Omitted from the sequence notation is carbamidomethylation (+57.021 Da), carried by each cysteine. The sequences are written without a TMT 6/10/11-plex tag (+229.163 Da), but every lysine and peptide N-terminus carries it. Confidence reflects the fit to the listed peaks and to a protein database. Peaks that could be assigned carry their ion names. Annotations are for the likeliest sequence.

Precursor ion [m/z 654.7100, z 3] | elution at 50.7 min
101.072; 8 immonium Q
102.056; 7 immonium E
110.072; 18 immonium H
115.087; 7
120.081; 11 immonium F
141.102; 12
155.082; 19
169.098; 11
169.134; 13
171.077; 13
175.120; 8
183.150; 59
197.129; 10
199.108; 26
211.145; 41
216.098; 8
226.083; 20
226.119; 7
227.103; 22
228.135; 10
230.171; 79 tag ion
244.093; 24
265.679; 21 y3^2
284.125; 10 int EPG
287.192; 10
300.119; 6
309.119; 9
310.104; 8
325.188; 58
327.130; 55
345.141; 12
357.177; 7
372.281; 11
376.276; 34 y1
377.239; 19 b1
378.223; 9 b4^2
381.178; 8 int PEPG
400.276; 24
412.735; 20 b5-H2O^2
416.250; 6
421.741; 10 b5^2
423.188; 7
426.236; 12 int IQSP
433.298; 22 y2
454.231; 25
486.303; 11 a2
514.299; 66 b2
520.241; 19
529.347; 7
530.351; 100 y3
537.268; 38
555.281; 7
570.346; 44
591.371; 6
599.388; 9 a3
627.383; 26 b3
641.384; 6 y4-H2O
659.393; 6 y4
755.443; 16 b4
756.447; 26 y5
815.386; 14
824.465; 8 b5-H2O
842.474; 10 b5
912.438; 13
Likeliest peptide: FHIQSPVPAPEPGK
Confidence: highly likely, 90%
PTMs: only the fixed ones
Formula: C86[13C]8H146N20[15N]2O23
Theoretical neutral mass: 1961.1140 Da
Mass error: -3.0 ppm
Matched intensity: 45%
Bond coverage: 10 of 13
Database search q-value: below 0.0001

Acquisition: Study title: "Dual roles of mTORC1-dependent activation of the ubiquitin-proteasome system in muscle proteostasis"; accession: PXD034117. Taxon: Mus musculus. Recorded for this sample: material: skeletal muscle. Protein digestion was performed with trypsin. Instrument for these spectra: Q Exactive HF.